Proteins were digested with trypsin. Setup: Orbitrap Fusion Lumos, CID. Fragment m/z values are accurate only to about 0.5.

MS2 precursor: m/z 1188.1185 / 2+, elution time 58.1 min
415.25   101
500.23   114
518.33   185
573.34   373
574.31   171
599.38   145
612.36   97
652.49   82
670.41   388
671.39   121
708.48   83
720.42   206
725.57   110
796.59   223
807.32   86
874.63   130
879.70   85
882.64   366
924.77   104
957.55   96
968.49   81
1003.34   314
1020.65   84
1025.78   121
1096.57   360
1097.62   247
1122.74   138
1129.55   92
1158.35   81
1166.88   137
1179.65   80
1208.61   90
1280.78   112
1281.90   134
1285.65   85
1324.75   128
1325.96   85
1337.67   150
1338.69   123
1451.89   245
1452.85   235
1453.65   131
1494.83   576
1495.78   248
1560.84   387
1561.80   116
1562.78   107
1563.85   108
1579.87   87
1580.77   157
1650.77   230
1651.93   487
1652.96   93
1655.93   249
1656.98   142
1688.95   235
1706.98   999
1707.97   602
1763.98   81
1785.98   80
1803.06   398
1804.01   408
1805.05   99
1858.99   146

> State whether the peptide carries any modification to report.
The answer is no.

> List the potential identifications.
LKEQLLAQNESTNWFPDTIK
Assignment confidence: 0.99
Not ruled out: none found

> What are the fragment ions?
y5 at 573.34 | y5 iso1 at 574.31 | b5 at 612.36 | b6-NH3 at 708.48 | y6 at 720.42 | b6 at 725.57 | b7 at 796.59 | y15^2+ at 882.64 | y17^2+ at 1003.34 | b9-H2O or y8 at 1020.65 | y19-H2O^2+ at 1122.74 | y10 at 1208.61 | y11 at 1337.67 | y11 iso1 at 1338.69 | b13-H2O or y12 at 1451.89 | y13 at 1579.87 | y14 at 1650.77 | b14 at 1655.93 | b14 iso1 at 1656.98 | y15 at 1763.98 | b15-NH3 at 1785.98 | b15 at 1803.06 | b15 iso1 at 1804.01 | y16-H2O at 1858.99

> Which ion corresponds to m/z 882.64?
Assignment for m/z 882.64: y15^2+, i.e. the last 15 residues (LAQNESTNWFPDTIK), charge 2+.